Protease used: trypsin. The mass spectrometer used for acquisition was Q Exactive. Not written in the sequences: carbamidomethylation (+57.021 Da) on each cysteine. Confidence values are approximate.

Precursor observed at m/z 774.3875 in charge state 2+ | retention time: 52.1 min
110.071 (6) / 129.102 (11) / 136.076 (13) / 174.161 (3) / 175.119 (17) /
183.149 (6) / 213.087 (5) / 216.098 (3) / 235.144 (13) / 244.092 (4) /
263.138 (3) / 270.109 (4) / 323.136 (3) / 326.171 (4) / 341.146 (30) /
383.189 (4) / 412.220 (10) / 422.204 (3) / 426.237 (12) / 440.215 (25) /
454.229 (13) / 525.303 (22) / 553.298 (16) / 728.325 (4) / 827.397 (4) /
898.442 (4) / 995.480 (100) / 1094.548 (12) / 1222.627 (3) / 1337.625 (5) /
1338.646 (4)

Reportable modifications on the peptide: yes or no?
No, none to report.

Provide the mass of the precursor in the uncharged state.
Using (m/z − 1.00728) × 2, the mass is 1546.760 Da.

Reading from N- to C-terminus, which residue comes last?
R, arginine.

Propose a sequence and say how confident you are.
LPDGAVPAVSTSYDR, 99%

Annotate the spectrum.
y9: 995.480
internal PDGA: 341.146
internal PDGAV: 440.215
a6: 525.303
y1: 175.119
b6: 553.298
imm(Y): 136.076
b5: 454.229
a5: 426.237
y10: 1094.548
a2: 183.149
internal PD: 213.087
y13: 1337.625
y8: 898.442
y7: 827.397
b3: 326.171
internal DGA: 244.092
internal PDG: 270.109
y6: 728.325
b4: 383.189
y12: 1222.627

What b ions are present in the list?
b3, b4, b5 and b6.

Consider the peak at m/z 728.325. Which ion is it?
m/z 728.325 corresponds to y6, i.e. the last 6 residues (STSYDR), charge 1+.